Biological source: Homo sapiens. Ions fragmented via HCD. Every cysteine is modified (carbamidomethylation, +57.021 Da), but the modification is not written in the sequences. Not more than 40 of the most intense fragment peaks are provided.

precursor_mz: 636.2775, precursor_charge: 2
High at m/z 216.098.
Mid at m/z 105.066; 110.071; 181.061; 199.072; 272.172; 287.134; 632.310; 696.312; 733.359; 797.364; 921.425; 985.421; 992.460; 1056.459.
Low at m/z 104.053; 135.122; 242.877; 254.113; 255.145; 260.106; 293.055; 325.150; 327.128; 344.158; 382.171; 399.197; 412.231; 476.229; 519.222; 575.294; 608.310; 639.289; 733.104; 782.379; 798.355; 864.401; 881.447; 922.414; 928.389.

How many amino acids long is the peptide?
A total of 12 residues.

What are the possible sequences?
SQAGMTGYGM[+15.9949]PR - confident, 99%

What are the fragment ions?
104.053 Imm-M, 199.072 b2-NH3, 216.098 b2, 255.145 y2-NH3, 260.106 int(AGM), 272.172 y2, 287.134 b3, 327.128 b4-NH3, 344.158 b4, 412.231 y4-CH4SO, 476.229 y4, 575.294 y5-CH4SO, 632.310 y6-CH4SO, 639.289 y5, 696.312 y6, 733.359 y7-CH4SO, 797.364 y7, 864.401 y8-CH4SO, 921.425 y9-CH4SO, 985.421 y9, 992.460 y10-CH4SO, 1056.459 y10

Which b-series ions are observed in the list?
b2, b3 and b4.

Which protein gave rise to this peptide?
Transgelin-2 (TAGLN2, P37802), residues 185 to 196 (other genes whose proteins hold it: 1).

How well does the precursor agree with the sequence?
Since the calculated m/z is 636.2790, the error works out to -2.4 ppm.

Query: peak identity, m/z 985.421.
m/z 985.421 is labelled y9, which refers to the last 9 residues (GMTGYGMPR), charge 1+.